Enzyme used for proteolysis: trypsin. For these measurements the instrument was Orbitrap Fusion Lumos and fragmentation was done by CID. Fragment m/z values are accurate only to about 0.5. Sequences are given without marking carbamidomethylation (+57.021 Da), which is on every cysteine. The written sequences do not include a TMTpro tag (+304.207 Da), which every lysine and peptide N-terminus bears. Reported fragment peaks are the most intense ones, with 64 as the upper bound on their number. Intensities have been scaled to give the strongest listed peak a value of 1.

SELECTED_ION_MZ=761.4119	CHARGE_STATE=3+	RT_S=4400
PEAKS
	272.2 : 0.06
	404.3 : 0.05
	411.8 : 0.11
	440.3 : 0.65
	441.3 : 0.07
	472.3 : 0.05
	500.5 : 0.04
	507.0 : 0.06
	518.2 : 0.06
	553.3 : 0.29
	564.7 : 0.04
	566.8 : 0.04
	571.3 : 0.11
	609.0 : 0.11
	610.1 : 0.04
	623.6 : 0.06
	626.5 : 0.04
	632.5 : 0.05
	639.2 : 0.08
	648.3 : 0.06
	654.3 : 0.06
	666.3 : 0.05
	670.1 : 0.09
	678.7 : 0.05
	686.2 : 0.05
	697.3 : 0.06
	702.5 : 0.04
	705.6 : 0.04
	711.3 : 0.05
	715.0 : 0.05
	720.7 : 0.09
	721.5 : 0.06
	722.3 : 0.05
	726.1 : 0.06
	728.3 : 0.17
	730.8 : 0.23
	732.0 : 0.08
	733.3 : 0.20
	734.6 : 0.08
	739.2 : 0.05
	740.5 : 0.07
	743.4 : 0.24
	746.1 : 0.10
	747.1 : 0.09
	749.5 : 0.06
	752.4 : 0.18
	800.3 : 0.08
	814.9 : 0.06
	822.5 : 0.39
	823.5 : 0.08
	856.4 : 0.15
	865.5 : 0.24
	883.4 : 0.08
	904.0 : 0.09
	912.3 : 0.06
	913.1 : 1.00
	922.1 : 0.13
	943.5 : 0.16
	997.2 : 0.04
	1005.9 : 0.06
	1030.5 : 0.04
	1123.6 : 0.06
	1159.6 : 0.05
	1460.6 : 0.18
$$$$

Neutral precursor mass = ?
2281.214 Da. Working: subtract the proton mass 1.00728 from the m/z, then multiply by 3.

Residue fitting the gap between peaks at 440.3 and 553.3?
Gap 113.0: leucine or isoleucine (L/I), residue mass 113.1.

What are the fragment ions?
m/z 272.2: y_2 +PR
m/z 440.3: y_4 +PA
m/z 553.3: y_5 +L
m/z 654.3: y_6 +T
m/z 822.5: y_8 +PA
m/z 411.8: y_8(2+)
m/z 1123.6: y_11 +GDE
m/z 670.1: y_13(2+) +SE
m/z 883.4: y_17(2+)
m/z 404.3: b_1 +V
m/z 733.3: b_4 +LDT
m/z 943.5: b_6 +PL
m/z 1030.5: b_7 +S
m/z 1159.6: b_8 +E
m/z 609.0: b_9(2+) +G
m/z 666.3: b_10(2+) +D
m/z 1460.6: b_11 +E
m/z 730.8: b_11(2+)
m/z 814.9: b_13(2+) +PA
m/z 865.5: b_14(2+) +T
m/z 922.1: b_15(2+) +L
m/z 856.4: b_14-H2O(2+)
m/z 913.1: b_15-H2O(2+)
m/z 997.2: b_17-H2O(2+)
m/z 441.3: y_4 13C
m/z 823.5: y_8 13C

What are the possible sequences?
VLDTPLSEGDEPATLPAPR 0.99

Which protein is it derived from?
Isoform 2 of Spectrin beta chain, erythrocytic (SPTB, P11277-2), residues 2155 to 2173.

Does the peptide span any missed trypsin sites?
None.

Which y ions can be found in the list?
y2, y4, y5, y6, y8, y11, y13 and y17.